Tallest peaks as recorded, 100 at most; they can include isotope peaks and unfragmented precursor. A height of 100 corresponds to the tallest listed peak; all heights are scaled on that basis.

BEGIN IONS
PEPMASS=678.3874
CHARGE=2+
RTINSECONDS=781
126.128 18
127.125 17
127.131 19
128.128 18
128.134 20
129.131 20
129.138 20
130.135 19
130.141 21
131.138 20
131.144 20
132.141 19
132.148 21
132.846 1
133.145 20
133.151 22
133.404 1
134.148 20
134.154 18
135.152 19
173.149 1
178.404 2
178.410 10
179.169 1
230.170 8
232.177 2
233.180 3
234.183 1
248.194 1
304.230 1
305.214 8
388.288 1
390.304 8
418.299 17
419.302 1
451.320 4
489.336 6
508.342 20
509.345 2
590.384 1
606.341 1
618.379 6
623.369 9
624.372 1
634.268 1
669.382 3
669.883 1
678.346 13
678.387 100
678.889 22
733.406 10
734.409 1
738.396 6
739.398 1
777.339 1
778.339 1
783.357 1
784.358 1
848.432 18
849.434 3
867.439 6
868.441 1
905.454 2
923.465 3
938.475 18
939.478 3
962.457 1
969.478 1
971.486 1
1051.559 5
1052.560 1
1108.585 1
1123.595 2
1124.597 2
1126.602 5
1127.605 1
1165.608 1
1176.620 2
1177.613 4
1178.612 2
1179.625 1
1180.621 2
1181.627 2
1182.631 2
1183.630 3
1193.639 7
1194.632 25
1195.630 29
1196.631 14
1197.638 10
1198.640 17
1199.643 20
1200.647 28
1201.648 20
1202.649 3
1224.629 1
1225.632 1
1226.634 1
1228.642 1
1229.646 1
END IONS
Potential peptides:
1) (+304.21)-IAEDDGK(+304.21) [very strong]
Mass error: +1.0 ppm
Cleavages seen: 6 of 6
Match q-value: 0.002
From protein: Dystroglycan 1 (DAG1, Q14118)
Residues: 681-687
Measured neutral mass: 1354.760 Da
Peak labels: 126.128 = tag reporter; 127.125 = tag reporter; 127.131 = tag reporter; 128.128 = tag reporter; 128.134 = tag reporter; 129.131 = tag reporter; 129.138 = tag reporter; 130.135 = tag reporter; 130.141 = tag reporter; 131.138 = tag reporter; 131.144 = tag reporter; 132.141 = tag reporter; 132.148 = tag reporter; 133.145 = tag reporter; 133.151 = tag reporter; 134.148 = tag reporter; 134.154 = tag reporter; 135.152 = tag reporter; 305.214 = tag ion; 390.304 = a1; 418.299 = b1; 419.302 = b1 isotope; 451.320 = y1; 489.336 = b2; 508.342 = y2; 509.345 = y2 isotope; 590.384 = a3; 606.341 = y3-17; 618.379 = b3; 623.369 = y3; 624.372 = y3 isotope; 669.382 = prec-18^2; 669.883 = prec-18^2 isotope; 678.387 = prec^2; 678.889 = prec^2 isotope; 733.406 = b4; 734.409 = b4 isotope; 738.396 = y4; 739.398 = y4 isotope; 848.432 = b5; 849.434 = b5 isotope; 867.439 = y5; 868.441 = y5 isotope; 905.454 = b6; 938.475 = y6; 939.478 = y6 isotope

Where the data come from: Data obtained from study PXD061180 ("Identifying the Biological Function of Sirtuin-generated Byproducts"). Sampled organism(s): Homo sapiens. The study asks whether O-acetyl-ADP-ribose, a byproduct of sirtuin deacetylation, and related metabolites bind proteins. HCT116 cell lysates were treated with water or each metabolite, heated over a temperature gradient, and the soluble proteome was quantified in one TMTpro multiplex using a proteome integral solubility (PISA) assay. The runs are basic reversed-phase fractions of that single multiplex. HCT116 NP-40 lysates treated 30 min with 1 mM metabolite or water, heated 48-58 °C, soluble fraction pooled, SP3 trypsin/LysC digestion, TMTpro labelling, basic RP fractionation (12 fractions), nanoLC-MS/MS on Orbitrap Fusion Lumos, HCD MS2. Sample conditions: strain: HCT116; material: cell lysate; extract: soluble fraction after 48-58 °C heat gradient; multiplexed treatments: water control, O-acetyl-ADP-ribose, ADP-ribose, nicotinamide, NAD, AMP (1 mM each). Protease for the digest: trypsin. Which instrument and fragmentation? Orbitrap Fusion Lumos and HCD.